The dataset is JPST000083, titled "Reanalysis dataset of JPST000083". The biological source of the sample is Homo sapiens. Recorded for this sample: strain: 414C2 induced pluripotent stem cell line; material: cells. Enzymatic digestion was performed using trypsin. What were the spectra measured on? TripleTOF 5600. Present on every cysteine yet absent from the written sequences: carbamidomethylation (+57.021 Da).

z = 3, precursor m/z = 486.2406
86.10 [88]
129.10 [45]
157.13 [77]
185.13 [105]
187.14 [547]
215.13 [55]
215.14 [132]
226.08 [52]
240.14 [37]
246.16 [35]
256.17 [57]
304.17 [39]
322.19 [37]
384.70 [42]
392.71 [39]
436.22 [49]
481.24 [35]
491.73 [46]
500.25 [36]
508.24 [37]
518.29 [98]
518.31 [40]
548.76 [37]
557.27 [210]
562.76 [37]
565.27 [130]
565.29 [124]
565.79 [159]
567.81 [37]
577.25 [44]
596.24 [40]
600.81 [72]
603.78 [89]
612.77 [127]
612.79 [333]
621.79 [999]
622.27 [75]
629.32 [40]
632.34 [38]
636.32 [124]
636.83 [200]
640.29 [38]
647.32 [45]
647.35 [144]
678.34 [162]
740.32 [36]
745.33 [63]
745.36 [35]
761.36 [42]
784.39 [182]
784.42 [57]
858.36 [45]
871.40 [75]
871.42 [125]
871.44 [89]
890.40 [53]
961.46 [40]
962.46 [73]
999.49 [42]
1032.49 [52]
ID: TLENQSHETLER
Reliability: confident
Mods: none
Calculated monoisotopic mass: 1455.6954 Da
Error: +3.1 ppm
Cleavages seen: 9 of 11
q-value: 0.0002
Protein's organism: Homo sapiens
Peak labels: 304.17 is y2 | 518.29 is y4 | 647.35 is y5 | 784.39 is y6 | 392.71 is y6++ | 871.42 is y7 | 436.22 is y7++ | 999.49 is y8 | 500.25 is y8++ | 557.27 is y9++ | 621.79 is y10++ | 678.34 is y11++ | 215.14 is b2 | 629.32 is y5-H2O | 491.73 is y8-NH3++ | 548.76 is y9-NH3++ | 612.79 is y10-H2O++ | 187.14 is a2 | 86.10 is imm L/I